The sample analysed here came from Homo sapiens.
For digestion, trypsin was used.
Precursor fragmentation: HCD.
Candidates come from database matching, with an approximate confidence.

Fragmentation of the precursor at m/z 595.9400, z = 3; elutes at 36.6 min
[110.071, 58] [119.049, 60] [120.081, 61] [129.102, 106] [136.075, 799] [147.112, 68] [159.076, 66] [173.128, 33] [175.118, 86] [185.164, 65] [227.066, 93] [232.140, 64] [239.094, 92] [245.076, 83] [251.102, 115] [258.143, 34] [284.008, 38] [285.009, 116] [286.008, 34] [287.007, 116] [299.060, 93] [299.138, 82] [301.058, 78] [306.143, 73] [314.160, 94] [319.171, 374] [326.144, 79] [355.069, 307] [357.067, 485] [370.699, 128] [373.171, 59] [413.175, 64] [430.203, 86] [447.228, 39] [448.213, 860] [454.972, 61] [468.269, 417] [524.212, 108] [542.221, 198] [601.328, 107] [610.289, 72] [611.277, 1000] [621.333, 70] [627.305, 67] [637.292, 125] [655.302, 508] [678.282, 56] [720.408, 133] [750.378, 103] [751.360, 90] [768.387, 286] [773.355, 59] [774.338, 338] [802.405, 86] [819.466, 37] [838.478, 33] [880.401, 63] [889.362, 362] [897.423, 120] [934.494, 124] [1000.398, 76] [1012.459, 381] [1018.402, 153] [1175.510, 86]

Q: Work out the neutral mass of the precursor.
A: Applying (m/z − 1.00728) × 3 yields 1784.798 Da.

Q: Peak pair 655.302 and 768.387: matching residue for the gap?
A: A residue mass of 113.084, that of leucine or isoleucine (L/I), matches the observed gap of 113.085.

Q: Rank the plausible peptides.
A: STHSELLEDYYQ[+0.9840]SGR (confidence 0.90)

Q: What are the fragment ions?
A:
* 110.07 = immonium H
* 136.08 = immonium Y
* 175.12 = y1
* 227.07 = ED-H2O internal
* 232.14 = y2
* 245.08 = ED internal
* 306.14 = y5 2+
* 319.17 = y3
* 326.14 = b3
* 413.18 = b4
* 430.20 = y4-H2O
* 448.21 = y4
* 524.21 = b5-H2O
* 542.22 = b5
* 611.28 = y5
* 627.31 = a6
* 637.29 = b6-H2O
* 655.30 = b6
* 750.38 = b7-H2O
* 768.39 = b7
* 774.34 = y6
* 889.36 = y7
* 897.42 = b8
* 1000.40 = y8-H2O
* 1012.46 = b9
* 1018.40 = y8
* 1175.51 = b10

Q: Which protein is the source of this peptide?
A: ATP-binding cassette sub-family D member 3 (ABCD3, P28288), residues 348 to 362.